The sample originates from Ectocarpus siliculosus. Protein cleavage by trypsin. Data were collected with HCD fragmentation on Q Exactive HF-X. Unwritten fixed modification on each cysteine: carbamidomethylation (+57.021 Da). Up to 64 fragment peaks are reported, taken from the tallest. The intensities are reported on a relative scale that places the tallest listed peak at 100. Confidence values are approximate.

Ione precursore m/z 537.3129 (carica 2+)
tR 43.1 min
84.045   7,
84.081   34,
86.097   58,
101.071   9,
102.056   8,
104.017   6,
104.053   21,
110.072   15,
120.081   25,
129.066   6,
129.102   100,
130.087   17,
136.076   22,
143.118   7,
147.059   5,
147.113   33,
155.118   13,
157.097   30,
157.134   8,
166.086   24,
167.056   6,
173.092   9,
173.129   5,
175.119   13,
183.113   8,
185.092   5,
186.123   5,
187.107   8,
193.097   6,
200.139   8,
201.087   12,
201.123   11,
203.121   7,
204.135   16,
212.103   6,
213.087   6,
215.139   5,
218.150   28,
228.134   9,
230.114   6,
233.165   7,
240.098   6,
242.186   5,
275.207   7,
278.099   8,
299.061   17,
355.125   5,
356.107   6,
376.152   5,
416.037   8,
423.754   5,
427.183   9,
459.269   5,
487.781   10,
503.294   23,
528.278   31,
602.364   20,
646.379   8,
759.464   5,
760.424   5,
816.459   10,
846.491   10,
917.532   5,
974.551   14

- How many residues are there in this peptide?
  10 residues.

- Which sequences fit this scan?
  VGASLEEIKK (99%)

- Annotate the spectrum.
  - imm(E-H2O), 84.045
- imm(K-NH3), 84.081
- imm(L/I), 86.097
- imm(E), 102.056
- a2, 129.102
- y1-NH3, 130.087
- y1, 147.113
- b2, 157.097
- a3, 200.139
- b3, 228.134
- y2, 275.207
- y7 2+, 423.754
- y8 2+, 459.269
- y9 2+, 487.781
- y5, 646.379
- y6, 759.464
- y7, 846.491
- y8, 917.532
- y9, 974.551

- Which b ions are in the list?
  b2 and b3.

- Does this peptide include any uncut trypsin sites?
  1 skipped, after K9.